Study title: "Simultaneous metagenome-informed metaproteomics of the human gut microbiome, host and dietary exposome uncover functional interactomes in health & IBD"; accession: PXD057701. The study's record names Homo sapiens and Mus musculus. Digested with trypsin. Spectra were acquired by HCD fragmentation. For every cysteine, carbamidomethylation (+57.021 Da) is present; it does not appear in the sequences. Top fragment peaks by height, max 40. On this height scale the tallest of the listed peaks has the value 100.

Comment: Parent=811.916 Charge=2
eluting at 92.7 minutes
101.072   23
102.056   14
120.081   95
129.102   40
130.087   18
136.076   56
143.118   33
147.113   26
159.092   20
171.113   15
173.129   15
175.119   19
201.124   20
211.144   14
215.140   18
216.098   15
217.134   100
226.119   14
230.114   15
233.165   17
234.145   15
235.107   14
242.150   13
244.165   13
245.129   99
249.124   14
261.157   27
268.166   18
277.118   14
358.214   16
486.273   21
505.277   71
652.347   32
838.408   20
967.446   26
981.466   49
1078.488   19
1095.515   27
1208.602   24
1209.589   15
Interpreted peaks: 147.11 [y1] | 261.16 [y2] | 505.28 [y4] | 652.35 [y5] | 838.41 [y7] | 967.45 [y8] | 1095.52 [y9] | 1208.60 [y10] | 171.11 [b2] | 268.17 [b3] | 129.10 [y1-H2O] | 130.09 [y1-NH3] | 1078.49 [y9-NH3] | 143.12 [a2] | 358.21 [internal LPF] | 486.27 [internal PFIQ] | 101.07 [imm Q] | 102.06 [imm E] | 120.08 [imm F]
Candidate: GLPFIQEADFPFNK
Match probability: 99%
Other contenders: none
Formula: C78H111N17O21 | Theoretical neutral mass: 1621.8140 Da | Backbone bonds with an ion: 10 of 13 | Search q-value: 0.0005 | Source protein: Amino acid transporter heavy chain SLC3A1 (Slc3a1, Q91WV7) | Taxon: Mus musculus | Termini: one end was not made by the enzyme